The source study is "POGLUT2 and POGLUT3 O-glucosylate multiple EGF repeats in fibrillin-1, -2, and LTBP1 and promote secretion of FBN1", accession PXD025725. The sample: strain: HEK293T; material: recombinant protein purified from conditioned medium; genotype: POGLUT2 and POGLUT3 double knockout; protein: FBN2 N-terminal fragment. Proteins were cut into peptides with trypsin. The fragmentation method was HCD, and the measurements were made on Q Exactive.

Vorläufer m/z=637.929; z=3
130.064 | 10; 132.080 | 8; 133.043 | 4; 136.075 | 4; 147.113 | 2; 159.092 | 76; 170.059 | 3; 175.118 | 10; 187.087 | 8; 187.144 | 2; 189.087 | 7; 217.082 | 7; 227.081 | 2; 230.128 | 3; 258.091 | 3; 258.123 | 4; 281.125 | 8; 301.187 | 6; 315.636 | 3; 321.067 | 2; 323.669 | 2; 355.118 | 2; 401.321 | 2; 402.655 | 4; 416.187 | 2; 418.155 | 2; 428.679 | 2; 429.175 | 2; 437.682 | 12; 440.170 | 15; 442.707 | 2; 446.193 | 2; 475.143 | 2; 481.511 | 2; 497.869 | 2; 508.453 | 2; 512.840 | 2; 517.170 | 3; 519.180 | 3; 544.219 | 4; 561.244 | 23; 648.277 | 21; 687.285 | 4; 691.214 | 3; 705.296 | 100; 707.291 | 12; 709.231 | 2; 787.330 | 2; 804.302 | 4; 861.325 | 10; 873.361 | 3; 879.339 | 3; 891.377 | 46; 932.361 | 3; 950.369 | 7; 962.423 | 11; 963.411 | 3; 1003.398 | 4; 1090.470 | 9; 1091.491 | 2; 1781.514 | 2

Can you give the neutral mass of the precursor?
1910.765 Da, which is the difference m/z − 1.00728 multiplied by 3.

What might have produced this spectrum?
SEC[+57.0215]C[+57.0215]ATLGAAWGSPC[+57.0215]ER
Match confidence: 99%

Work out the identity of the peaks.
133.043 -> immonium C(cam) | 159.092 -> immonium W | 175.118 -> y1 | 189.087 -> a2 | 217.082 -> b2 | 230.128 -> internal AW-CO | 258.091 -> internal PC[+57.0215] | 258.123 -> internal AW | 281.125 -> y4^2 | 315.636 -> y5-H2O^2 | 321.067 -> internal C[+57.0215]C[+57.0215] | 437.682 -> y7-NH3^2 | 446.193 -> y7^2 | 544.219 -> y4-NH3 | 561.244 -> y4 | 648.277 -> y5 | 687.285 -> y6-H2O | 691.214 -> b6-H2O | 705.296 -> y6 | 709.231 -> b6 | 804.302 -> b7-H2O | 861.325 -> b8-H2O | 873.361 -> y7-H2O | 879.339 -> b8 | 891.377 -> y7 | 932.361 -> b9-H2O | 950.369 -> b9 | 962.423 -> y8 | 1003.398 -> b10-H2O | 1090.470 -> y10

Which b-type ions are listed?
b2, b6, b8 and b9.

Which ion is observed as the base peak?
m/z 705.296 is identified as y6, representing the last 6 residues (GSPCER), charge 1+.

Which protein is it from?
Fibrillin-2 (FBN2, P35556), residues 918 to 934; number of other genes with the same peptide: 1.